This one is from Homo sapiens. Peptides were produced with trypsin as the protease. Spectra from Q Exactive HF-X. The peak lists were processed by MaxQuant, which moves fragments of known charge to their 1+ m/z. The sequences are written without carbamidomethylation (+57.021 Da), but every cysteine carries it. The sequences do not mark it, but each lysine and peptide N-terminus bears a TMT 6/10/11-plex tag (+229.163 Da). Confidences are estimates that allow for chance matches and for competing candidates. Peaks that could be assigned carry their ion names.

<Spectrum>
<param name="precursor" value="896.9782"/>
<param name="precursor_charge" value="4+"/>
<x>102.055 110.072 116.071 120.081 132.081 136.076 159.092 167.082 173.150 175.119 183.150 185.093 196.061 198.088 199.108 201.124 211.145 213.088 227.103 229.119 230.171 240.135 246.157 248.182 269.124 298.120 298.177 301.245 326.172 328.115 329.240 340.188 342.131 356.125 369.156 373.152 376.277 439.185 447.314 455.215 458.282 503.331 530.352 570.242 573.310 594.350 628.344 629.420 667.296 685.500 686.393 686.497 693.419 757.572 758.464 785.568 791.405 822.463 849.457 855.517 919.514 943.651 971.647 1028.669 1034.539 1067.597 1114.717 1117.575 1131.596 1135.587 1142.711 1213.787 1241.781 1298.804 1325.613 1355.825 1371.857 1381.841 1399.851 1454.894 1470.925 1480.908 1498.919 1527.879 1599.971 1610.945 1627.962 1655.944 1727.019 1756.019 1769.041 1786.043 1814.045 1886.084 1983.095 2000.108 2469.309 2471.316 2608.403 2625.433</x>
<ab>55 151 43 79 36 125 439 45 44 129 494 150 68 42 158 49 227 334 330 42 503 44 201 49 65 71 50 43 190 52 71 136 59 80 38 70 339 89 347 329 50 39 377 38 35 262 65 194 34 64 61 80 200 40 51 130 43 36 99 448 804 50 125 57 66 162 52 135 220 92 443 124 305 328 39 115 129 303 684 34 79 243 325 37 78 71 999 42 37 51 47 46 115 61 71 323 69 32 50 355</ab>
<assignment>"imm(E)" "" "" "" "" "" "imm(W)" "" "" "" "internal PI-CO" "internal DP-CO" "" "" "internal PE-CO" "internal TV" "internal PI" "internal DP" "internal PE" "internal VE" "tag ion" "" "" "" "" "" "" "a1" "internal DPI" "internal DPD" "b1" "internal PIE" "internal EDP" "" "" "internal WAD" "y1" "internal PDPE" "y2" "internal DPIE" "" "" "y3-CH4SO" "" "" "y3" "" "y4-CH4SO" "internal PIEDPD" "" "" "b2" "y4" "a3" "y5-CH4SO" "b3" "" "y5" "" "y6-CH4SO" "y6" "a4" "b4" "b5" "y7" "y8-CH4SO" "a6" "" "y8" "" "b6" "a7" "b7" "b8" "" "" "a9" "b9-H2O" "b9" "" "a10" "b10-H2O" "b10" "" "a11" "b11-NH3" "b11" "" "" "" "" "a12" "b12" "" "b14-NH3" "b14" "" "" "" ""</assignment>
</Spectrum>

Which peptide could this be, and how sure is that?
VKVWGNVGTVEWADPIEDPDPEVM[+15.9949]AK, 99%

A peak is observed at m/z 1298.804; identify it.
The peak at m/z 1298.804 is assigned to b8, which represents the first 8 residues (VKVWGNVG), charge 1+.